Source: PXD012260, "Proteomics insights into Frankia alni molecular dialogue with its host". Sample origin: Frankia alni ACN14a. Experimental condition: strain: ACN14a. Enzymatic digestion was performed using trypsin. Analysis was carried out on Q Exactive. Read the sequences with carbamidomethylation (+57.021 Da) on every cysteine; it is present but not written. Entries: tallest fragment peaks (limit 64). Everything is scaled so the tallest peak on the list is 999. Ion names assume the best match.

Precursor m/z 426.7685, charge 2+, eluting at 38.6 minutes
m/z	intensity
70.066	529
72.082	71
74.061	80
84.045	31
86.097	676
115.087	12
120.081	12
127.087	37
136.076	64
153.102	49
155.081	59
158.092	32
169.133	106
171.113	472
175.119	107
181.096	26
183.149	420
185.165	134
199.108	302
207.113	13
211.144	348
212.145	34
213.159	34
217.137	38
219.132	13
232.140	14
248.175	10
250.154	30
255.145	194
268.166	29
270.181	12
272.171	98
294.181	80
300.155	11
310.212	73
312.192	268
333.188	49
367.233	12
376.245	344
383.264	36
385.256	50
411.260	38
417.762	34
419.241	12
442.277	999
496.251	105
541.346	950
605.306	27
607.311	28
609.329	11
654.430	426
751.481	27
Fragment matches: 175.12 [y1 +R] | 272.17 [y2 +P] | 385.26 [y3 +L] | 442.28 [y4 +G] | 541.35 [y5 +V] | 654.43 [y6 +L] | 751.48 [y7 +P] | 376.25 [y7^2+] | 199.11 [b2 +TP] | 312.19 [b3 +L] | 411.26 [b4 +V] | 158.09 [y1-NH3] | 255.15 [y2-NH3] | 181.10 [b2-H2O] | 294.18 [b3-H2O] | 74.06 [a1] | 171.11 [a2] | 383.26 [a4] | 417.76 [prec-H2O^2+] | 183.15 [internal-PL-CO] | 185.17 [internal-LV-CO] | 211.14 [internal-PL] | 213.16 [internal-LV] | 268.17 [internal-GLP] | 270.18 [internal-LVG] | 310.21 [internal-PLV] | 367.23 [internal-PLVG] | 70.07 [imm(P)] | 72.08 [imm(V)] | 86.10 [imm(L/I)]
Hits:
#1 TPLVGLPR, probability 0.99
Chemical formula: C39H69N11O10
Calculated monoisotopic mass: 851.5229 Da
Precursor error: -0.5 ppm
Share of listed intensity explained: 90%
Cleavages seen: 7 of 7
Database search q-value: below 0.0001
Source protein: O-phosphoserine sulfhydrylase (cysM, Q0RQL8)
Observed mass: 851.522 Da